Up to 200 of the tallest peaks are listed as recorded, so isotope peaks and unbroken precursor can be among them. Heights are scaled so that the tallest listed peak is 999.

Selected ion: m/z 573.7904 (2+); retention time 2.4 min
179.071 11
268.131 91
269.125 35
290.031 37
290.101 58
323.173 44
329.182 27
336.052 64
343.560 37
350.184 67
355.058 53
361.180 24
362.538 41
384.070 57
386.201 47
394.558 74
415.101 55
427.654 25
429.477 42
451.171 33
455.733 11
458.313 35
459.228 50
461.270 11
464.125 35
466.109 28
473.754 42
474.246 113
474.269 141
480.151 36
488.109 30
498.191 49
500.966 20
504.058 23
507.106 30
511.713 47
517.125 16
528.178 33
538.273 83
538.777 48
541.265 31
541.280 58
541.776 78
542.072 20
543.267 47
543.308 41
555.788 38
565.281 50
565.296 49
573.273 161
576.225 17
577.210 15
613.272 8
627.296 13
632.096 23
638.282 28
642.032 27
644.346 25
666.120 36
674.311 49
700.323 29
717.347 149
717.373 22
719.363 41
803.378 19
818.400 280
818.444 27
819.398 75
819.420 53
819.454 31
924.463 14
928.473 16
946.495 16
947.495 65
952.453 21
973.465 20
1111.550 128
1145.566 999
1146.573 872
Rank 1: AEKTQDLGER [0.99]
PTMs: none | Elemental formula: C46H79N15O19 | Monoisotopic mass: 1145.5677 Da | Precursor error: -1.2 ppm | Intensity explained: 34% | Bonds covered: 6 of 9 | Source protein: Oligopeptide ABC transporter, periplasmic oligopeptide-binding protein (BruAb2_0684, Q577U3) | Order taken from the database: Q5-D6, G8-R10
Identified fragments:
329.182	b_3
361.180	y_3
473.754	y_8^2+
474.269	y_4
538.273	y_9^2+
538.777	y_9^2+ iso1
541.265	b_5-17
565.281	precursor-17^2+
700.323	y_6-17
717.347	y_6
818.400	y_7
819.398	y_7 iso1
928.473	y_8-18
946.495	y_8
1146.573	precursor

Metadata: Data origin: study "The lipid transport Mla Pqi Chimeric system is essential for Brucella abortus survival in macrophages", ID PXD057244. The sample was sourced from Brucella abortus. Sample conditions: material: cell lysate; extract: Strep-tag affinity pull-down of MpcA (MagStrep XT beads). Protease used: trypsin. Measurements were performed with timsTOF Pro as the instrument.